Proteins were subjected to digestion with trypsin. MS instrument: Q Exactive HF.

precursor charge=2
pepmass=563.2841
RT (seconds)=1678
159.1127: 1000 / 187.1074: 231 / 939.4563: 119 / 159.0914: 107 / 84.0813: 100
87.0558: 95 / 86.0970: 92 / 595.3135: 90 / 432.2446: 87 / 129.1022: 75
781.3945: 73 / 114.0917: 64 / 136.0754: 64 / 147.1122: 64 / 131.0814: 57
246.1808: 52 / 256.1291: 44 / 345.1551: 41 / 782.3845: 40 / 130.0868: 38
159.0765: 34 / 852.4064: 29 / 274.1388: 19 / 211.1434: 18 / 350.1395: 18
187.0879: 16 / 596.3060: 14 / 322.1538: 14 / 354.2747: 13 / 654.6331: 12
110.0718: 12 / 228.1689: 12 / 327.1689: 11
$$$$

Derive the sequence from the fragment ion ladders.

Neutral precursor mass: 1124.554 Da, from m/z 563.2841 at charge 2+.

The y ions, taken from the C-terminus, build up from water plus a proton (19.018):
y1 147.1122: +128.0944 = K
y2 246.1808: +99.0686 = V
y? 432.2446: +186.0638 = a gap (could be W, or A + D, or E + G, in either order)
y? 595.3135: +163.0689 = Y
y? 781.3945: +186.0810 = W
y? 939.4563: +158.0618 = a gap (could be A + S, or G + T, in either order)
From the final y ion to the full peptide (MH+): 186.10 = a gap (could be S + V, in either order)

Reading the b ions from the N-terminus, with a proton (1.007) as the start:
b2 187.1074: +186.1001 = a gap (could be S + V, in either order)
b3 274.1388: +87.0314 = S

From b 274.1388, y 781.3945 and the neutral mass: 71.03 = A

What the steps support is [gap 186.1001]SAWY[gap 186.0638]VK; they leave the rest open.

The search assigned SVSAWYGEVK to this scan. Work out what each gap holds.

SV weighs 186.100, for the gap of 186.1001.
GE weighs 186.064, for the gap of 186.0638.
The peptide's calculated mass is 1124.550 Da.

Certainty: 0.99
Peak assignments: 84.0813: imm. K-NH3, 129.1022: y1-H2O+, 130.0868: y1-NH3+, 131.0814: internal-SA-CO, 136.0754: imm. Y, 147.1122: y1+, 159.0765: internal-SA, 159.0914: imm. W, 159.1127: a2+, 187.1074: b2+, 228.1689: y2-H2O+, 246.1808: y2+, 256.1291: b3-H2O+, 274.1388: b3+, 327.1689: b4-H2O+, 345.1551: internal-SAW, 432.2446: y4+, 595.3135: y5+, 781.3945: y6+, 939.4563: y8+